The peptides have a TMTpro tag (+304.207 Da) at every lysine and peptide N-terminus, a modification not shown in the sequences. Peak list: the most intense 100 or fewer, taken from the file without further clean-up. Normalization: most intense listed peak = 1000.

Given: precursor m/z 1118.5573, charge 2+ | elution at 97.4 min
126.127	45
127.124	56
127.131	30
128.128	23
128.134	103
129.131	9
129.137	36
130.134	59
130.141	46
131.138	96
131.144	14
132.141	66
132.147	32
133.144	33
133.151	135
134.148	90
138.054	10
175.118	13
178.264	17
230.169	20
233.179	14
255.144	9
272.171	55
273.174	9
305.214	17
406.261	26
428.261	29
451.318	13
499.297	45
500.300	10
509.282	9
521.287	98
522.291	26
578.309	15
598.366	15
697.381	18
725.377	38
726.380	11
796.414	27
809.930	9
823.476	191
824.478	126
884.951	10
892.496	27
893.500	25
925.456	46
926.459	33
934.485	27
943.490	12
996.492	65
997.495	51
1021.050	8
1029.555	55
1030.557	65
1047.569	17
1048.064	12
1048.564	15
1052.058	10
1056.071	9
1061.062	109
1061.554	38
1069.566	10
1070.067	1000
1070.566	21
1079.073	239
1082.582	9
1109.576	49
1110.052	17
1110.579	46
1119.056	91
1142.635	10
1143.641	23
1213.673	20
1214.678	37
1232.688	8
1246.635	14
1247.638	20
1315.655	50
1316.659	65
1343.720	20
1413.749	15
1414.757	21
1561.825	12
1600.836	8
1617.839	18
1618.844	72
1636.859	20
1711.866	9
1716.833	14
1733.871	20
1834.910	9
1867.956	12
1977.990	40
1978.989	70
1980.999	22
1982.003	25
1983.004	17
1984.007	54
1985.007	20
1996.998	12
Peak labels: 175.12 y1, 272.17 y2, 428.26 y4, 499.30 y5, 598.37 y6, 823.48 y8, 406.26 b1, 521.29 b2, 578.31 b3, 725.38 b4, 796.41 b5, 925.46 b6, 996.49 b7, 1109.58 b8, 1246.64 b9, 255.14 y2-NH3, 892.50 y9-H3PO4, 1029.56 y10-H3PO4, 1142.64 y11-H3PO4, 1213.67 y12-H3PO4, 1413.75 y14-H3PO4, 1617.84 y16-H3PO4, 1315.66 b10-H3PO4, 697.38 a4, 1069.57 prec-H3PO4(2+), 305.21 intact tag, 126.13 reporter, 127.12 reporter, 127.13 reporter, 128.13 reporter, 128.13 reporter, 129.13 reporter, 129.14 reporter, 130.13 reporter, 130.14 reporter, 131.14 reporter, 131.14 reporter, 132.14 reporter, 132.15 reporter, 133.14 reporter, 133.15 reporter, 134.15 reporter, 273.17 y2 isotope, 500.30 y5 isotope, 522.29 b2 isotope, 726.38 b4 isotope, 824.48 y8 isotope, 893.50 y9-H3PO4 isotope, 926.46 b6 isotope, 997.50 b7 isotope, 1030.56 y10-H3PO4 isotope, 1110.58 b8 isotope, 1247.64 b9 isotope, 1316.66 b10-H3PO4 isotope, 1414.76 y14-H3PO4 isotope
Interpretation: TDGFAEAIHS(ph)PQVAGVPR (99%)
PTMs: phosphorylation on S10
Error: -0.4 ppm
Intensity explained: 51%
Measured neutral mass: 2235.100 Da
Residues whose order the peaks leave open: P11-Q12, G15-V16

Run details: The sample: fraction: 1. Digestion of the proteins employed trypsin. MS2 fragmentation method: HCD.